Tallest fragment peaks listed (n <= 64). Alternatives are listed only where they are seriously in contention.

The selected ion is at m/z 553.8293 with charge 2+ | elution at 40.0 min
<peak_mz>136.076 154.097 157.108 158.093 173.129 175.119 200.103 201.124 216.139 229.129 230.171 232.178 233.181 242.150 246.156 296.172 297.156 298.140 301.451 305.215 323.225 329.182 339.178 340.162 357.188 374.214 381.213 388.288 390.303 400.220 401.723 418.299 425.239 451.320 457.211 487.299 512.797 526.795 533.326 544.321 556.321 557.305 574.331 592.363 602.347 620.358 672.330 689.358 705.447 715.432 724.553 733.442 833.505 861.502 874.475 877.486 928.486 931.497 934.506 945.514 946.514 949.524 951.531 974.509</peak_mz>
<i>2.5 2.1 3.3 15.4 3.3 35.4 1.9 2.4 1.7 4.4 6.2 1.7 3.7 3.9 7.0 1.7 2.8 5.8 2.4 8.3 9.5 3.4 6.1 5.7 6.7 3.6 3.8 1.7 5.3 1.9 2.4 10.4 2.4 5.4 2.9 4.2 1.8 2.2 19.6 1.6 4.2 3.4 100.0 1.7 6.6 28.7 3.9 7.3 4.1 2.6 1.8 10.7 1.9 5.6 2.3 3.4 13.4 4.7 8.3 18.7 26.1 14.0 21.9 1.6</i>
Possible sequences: {"(tmtpro)-LDSLQAR": "99%"}
Formula: C41[13C]7H84N12[15N]2O15 | Bond coverage: 6 of 6 | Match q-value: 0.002 | From protein: Microtubule-actin cross-linking factor 1, isoforms 6/7 (Macf1, Q69ZZ9) | Position in protein: 1349-1355 | Observed mass: 1105.644 Da
Ion assignments:
- 157.108: y1-H2O
- 158.093: y1-NH3
- 173.129: int(SL-CO)
- 175.119: y1
- 200.103: int(QA)
- 201.124: int(SL)
- 229.129: y2-NH3
- 242.150: int(LQ)
- 246.156: y2
- 305.215: cleaved tag
- 329.182: int(SLQ)
- 357.188: y3-NH3
- 374.214: y3
- 390.303: a1
- 400.220: int(SLQA)
- 418.299: b1
- 487.299: y4
- 533.326: b2
- 556.321: y5-H2O
- 557.305: y5-NH3
- 574.331: y5
- 592.363: a3
- 602.347: b3-H2O
- 620.358: b3
- 672.330: y6-NH3
- 689.358: y6
- 705.447: a4
- 715.432: b4-H2O
- 733.442: b4
- 833.505: a5
- 861.502: b5

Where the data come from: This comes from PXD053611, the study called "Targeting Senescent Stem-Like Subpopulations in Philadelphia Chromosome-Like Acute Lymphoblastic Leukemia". organism=Mus musculus. Sample details: run type: fraction series; material: leukemia cells from xenograft; health: CRLF2-rearranged Ph-like B-cell acute lymphoblastic leukemia; treatment: ruxolitinib in vivo; extract: TiO2 phosphopeptide enrichment; mixed channels: ruxolitinib 0, 3, 7, 28, 56 days in two xenograft models; fraction: 18. The protein sample was treated with trypsin for digestion. The peptide ions were fragmented by HCD; the mass spectrometer was Q Exactive HF.